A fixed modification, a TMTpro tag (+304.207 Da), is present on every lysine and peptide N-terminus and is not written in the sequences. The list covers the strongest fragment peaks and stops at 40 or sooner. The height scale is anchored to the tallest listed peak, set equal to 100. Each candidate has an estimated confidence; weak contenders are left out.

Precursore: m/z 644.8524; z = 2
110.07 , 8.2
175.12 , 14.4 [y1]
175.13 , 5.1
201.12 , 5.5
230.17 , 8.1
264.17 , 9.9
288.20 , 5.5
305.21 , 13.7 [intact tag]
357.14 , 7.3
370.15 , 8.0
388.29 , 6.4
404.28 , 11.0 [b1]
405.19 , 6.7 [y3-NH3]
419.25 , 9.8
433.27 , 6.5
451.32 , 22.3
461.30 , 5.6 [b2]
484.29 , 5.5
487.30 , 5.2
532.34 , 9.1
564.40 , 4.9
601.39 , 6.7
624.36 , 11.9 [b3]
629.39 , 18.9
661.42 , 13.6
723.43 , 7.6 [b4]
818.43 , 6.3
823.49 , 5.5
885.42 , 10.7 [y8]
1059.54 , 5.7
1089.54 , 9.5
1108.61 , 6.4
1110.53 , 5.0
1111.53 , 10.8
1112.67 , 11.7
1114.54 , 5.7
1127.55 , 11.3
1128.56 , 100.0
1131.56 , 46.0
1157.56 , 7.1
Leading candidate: VGYVSGW(+3.99)GR
Confidence: possible, 40%
Other contenders: other, possible, 60%

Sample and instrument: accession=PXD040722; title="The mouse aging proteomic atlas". Source organism: Mus musculus. Sample conditions: strain: C57BL/6J; genotype: wild type; mixed in run: ages 6, 15, 24 and 30 months. The digest was prepared with trypsin. The measurements were made on Orbitrap Fusion Lumos.